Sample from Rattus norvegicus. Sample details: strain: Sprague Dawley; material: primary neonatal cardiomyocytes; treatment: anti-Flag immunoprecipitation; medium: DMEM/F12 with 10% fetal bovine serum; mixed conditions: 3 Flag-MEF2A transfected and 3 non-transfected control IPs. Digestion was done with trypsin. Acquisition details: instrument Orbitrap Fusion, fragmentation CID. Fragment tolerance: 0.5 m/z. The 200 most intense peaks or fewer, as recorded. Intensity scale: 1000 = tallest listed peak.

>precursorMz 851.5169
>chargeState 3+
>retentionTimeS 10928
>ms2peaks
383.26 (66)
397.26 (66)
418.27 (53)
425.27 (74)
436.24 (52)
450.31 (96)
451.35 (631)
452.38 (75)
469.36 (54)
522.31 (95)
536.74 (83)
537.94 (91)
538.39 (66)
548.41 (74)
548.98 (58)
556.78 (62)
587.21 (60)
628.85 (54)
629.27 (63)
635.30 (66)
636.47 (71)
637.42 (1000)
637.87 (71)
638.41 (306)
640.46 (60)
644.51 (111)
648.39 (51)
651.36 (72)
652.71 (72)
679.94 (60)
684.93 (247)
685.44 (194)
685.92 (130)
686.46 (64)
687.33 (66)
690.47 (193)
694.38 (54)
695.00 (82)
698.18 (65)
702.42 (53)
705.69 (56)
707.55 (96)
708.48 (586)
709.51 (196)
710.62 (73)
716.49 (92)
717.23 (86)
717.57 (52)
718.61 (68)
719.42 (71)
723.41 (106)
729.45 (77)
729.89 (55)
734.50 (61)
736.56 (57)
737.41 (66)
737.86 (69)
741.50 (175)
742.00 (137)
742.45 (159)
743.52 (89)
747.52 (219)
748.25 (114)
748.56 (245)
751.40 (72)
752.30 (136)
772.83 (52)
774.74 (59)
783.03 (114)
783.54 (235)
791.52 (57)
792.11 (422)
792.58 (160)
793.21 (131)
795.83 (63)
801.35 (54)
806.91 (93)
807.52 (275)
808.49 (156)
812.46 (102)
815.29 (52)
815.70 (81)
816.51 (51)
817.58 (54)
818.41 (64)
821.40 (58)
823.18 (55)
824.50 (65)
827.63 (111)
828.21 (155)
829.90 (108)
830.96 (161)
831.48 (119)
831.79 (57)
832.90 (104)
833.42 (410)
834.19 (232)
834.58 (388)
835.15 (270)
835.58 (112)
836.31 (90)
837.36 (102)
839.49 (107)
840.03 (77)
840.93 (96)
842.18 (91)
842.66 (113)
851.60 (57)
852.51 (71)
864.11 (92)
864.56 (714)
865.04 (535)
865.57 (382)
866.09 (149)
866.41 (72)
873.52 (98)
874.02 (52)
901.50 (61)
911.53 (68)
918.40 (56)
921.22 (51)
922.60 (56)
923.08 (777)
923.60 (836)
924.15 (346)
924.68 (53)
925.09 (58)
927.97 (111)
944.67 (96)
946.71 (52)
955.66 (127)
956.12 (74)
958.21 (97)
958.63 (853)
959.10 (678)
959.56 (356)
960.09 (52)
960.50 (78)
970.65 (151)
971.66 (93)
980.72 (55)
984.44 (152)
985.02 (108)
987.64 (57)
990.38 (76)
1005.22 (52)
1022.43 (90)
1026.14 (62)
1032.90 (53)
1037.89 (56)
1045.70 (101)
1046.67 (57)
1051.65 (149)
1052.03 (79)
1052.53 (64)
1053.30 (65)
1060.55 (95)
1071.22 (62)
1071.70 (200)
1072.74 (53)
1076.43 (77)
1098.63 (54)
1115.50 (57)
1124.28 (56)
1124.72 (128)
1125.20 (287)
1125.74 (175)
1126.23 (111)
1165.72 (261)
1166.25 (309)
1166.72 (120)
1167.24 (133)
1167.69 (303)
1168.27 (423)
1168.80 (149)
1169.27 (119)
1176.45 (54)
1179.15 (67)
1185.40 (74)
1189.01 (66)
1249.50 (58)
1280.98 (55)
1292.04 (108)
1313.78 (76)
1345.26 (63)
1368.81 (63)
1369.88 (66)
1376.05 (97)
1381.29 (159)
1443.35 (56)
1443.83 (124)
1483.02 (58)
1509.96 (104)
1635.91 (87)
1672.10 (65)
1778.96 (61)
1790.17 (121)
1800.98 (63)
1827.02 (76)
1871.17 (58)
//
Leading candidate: [iTRAQ8plex]-LLIVSNPVDILTYVAWK[iTRAQ8plex]
How sure: 99%
Elemental formula: C108[13C]14H198N26[15N]2O30; Precursor mass error: +1.9 ppm; Cleavages seen: 10 of 16; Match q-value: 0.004; Observed mass: 2551.529 Da; Residues the ladder does not order: V4-N6, P7-I10
Marked peaks: 451.35 = y1, 637.42 = y2, 708.48 = y3, 807.52 = y4, 970.65 = y5, 1071.70 = y6, 418.27 = b1, 644.51 = b3, 944.67 = b6, 1368.81 = b10, 684.93 = b10 2+, 741.50 = b11 2+, 792.11 = b12 2+, 873.52 = b13 2+, 923.08 = b14 2+, 958.63 = b15 2+, 1051.65 = b16 2+, 690.47 = y3-H2O, 1167.69 = y7-NH3, 783.03 = b12-H2O 2+, 864.56 = b13-H2O 2+, 452.38 = y1 iso1, 709.51 = y3 iso1, 808.49 = y4 iso1, 971.66 = y5 iso1, 1072.74 = y6 iso1, 1369.88 = b10 iso1